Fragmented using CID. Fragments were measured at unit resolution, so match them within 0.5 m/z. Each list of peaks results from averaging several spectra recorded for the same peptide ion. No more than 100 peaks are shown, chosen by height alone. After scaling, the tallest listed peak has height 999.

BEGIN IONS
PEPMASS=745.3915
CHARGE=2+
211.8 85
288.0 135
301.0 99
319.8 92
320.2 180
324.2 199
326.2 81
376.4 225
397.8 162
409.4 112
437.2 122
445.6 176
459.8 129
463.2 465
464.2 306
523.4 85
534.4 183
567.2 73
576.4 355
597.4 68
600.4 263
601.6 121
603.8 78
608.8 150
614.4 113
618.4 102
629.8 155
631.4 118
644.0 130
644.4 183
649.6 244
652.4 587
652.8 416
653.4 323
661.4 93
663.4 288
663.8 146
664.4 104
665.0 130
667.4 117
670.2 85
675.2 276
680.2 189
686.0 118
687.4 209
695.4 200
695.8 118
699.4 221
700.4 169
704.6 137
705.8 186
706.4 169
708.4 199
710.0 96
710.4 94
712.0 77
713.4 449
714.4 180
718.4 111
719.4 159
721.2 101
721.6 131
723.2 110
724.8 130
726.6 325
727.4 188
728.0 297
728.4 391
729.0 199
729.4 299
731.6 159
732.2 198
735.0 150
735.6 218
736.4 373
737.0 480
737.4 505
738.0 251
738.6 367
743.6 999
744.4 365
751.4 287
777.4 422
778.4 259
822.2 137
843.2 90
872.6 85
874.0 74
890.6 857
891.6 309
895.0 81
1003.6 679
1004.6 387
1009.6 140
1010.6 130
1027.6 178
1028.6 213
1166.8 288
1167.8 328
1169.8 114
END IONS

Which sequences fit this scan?
VSHYIINSISSNR
Reliability: secure, 99%
Not ruled out: none in contention

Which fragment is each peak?
324.2 b3, 463.2 y4, 576.4 y5, 600.4 b5, 601.6 b5 isotope, 652.4 y11²⁺, 663.4 y6, 695.4 b6-H2O, 713.4 b6, 714.4 b6 isotope, 736.4 parent-H2O²⁺, 777.4 y7, 778.4 y7 isotope, 890.6 y8, 891.6 y8 isotope, 1003.6 y9, 1004.6 y9 isotope, 1009.6 b9-H2O, 1027.6 b9, 1166.8 y10

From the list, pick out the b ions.
b3, b5, b6 and b9.

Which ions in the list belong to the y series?
y4, y5, y6, y7, y8, y9, y10 and y11.

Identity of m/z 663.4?
Peak at m/z 663.4, assigned y6: the last 6 residues (SISSNR), charge 1+.